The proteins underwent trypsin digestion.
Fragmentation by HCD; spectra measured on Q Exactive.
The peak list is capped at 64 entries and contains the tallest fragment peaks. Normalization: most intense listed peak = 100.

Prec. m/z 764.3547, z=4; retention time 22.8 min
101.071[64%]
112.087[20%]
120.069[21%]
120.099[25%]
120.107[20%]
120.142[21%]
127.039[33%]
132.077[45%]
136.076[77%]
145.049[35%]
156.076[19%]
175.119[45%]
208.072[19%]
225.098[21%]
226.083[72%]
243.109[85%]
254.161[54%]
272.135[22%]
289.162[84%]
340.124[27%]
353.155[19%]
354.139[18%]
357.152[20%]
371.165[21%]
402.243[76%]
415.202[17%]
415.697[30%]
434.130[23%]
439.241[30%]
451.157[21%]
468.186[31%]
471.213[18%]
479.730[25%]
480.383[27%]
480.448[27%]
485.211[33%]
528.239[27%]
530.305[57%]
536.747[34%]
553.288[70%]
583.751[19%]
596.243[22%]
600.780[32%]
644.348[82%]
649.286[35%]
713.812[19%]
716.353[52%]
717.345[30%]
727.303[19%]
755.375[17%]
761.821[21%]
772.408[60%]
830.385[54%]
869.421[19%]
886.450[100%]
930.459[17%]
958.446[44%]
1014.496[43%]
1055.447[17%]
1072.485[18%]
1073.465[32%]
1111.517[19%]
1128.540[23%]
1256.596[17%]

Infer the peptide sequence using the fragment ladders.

Neutral mass 3053.390 Da (precursor m/z 764.3547, 4+).

y ions: C-terminus first, starting mass water plus a proton (19.018):
y1 175.119: +156.101 = R
y2 289.162: +114.043 = N
y3 402.243: +113.081 = L/I
y4 530.305: +128.062 = Q
y5 644.348: +114.043 = N
y6 772.408: +128.060 = Q
y7 886.450: +114.042 = N
y8 1014.496: +128.046 = Q
y9 1128.540: +114.044 = N
y10 1256.596: +128.056 = Q
From the last y ion to the whole peptide (MH+): 1797.80 = an unresolved gap

The b ions, taken from the N-terminus, build up from a proton (1.007):
b2 254.161: +253.154 = a gap that could be P + R
b4 439.241: +185.080 = a gap that could be A + N, or G + Q
b5 553.288: +114.047 = N
b6 716.353: +163.065 = Y
b7 830.385: +114.032 = N
b8 958.446: +128.061 = Q
b9 1072.485: +114.039 = N

From b 1072.485, y 1256.596 and the neutral mass: 726.32 = an unresolved gap

Combined: [253.154 Da][185.080 Da]NYNQN[726.32 Da]QNQNQNQLNR. These steps give only the mass of each gap. Mass does not tell L from I, so L stands for either.

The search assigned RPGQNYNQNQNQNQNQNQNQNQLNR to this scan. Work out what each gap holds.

253.154 Da is RP, whose residues add up to 253.154.
185.080 Da is GQ, whose residues add up to 185.080.
726.32 Da is QNQNQN, whose residues add up to 726.305.
Its calculated mass is 3053.391 Da, and the precursor gives 3053.390.

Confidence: firm
Fragment assignments:
175.119	y1
289.162	y2
402.243	y3
530.305	y4
644.348	y5
772.408	y6
886.450	y7
1014.496	y8
1128.540	y9
1256.596	y10
254.161	b2
439.241	b4
553.288	b5
716.353	b6
830.385	b7
415.697	b7++
958.446	b8
479.730	b8++
1072.485	b9
536.747	b9++
600.780	b10++
272.135	y2-NH3
755.375	y6-NH3
869.421	y7-NH3
1111.517	y9-NH3
471.213	b8-NH3++
1055.447	b9-NH3
528.239	b9-NH3++
649.286	b11-NH3++
930.459	a8
243.109	internal QN
357.152	internal NQN
371.165	internal QNQ
485.211	internal NQNQ
101.071	imm(Q)
112.087	imm(R-NH3)
136.076	imm(Y)